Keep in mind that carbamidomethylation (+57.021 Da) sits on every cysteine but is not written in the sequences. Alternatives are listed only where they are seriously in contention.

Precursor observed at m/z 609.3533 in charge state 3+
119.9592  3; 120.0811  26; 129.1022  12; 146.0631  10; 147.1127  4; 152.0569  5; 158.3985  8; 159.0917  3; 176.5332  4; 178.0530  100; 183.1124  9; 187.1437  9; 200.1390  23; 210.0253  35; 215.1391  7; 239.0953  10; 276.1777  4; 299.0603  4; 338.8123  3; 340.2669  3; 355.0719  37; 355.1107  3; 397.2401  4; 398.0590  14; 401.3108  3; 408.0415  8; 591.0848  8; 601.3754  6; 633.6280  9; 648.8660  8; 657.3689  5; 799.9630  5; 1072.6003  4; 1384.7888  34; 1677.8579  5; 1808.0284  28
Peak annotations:
- y1 +K, 147.1127
- y5, 601.3754
- y9, 1072.6003
- y11 2+ +QL, 657.3689
- y12 +A, 1384.7888
- y14 2+ +TI, 799.9630
- y1-H2O, 129.1022
- y11-NH3 2+, 648.8660
- a2, 200.1390
Best match: QVTIAQLEDVKPLLMK (confidence 90%)
Molecular formula: C82H144N20O24S
Error: -0.1 ppm
Explained intensity: 22%
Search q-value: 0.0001
From protein: High-affinity zinc uptake system protein ZnuA (znuA, P39172)
Location: 101-116
Neutral mass: 1825.038 Da
Stretches of unproven order: Q1-V2, T3-I4, Q6-L7, E8-K11, P12-M15

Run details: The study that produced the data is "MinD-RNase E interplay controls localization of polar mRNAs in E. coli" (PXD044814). Derived from Escherichia coli. The sample: strain: chi1488 (minicell-producing); material: minicells (cell poles); extract: anti-GFP pull-down of MS2-GFP-bound RNA, on-bead tryptic digest. Digestion was done with trypsin. Instrument for these spectra: Q Exactive Plus. Processing: isotope clusters collapsed and converted to charge 1; other peaks left as measured.